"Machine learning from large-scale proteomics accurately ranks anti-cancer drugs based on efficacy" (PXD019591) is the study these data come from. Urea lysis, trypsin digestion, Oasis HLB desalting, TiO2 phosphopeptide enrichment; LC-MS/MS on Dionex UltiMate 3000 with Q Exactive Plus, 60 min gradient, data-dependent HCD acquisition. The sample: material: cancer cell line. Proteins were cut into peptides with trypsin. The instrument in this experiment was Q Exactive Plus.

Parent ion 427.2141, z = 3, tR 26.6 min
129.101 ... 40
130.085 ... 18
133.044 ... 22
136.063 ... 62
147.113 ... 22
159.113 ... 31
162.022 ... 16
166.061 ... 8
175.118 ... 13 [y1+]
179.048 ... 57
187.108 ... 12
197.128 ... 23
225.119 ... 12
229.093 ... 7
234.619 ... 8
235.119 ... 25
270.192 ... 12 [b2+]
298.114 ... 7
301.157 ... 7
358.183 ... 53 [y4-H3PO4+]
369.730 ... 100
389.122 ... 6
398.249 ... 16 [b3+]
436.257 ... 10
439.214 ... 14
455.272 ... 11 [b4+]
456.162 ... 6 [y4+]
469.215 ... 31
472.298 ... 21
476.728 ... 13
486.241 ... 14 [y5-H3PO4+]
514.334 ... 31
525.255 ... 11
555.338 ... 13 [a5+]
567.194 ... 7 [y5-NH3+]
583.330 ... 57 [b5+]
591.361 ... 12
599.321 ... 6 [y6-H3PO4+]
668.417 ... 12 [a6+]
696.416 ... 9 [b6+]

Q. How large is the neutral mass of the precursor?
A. 1278.620 Da, i.e. (m/z − 1.00728) × 3.

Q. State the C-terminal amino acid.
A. Arginine, symbol R.

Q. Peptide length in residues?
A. 11 amino acid residues.

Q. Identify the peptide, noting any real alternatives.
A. RLQGQLQGGS[+79.9663]R - 0.99

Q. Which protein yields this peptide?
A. Conserved oligomeric Golgi complex subunit 5 (COG5, Q9UP83), residues 188 to 198.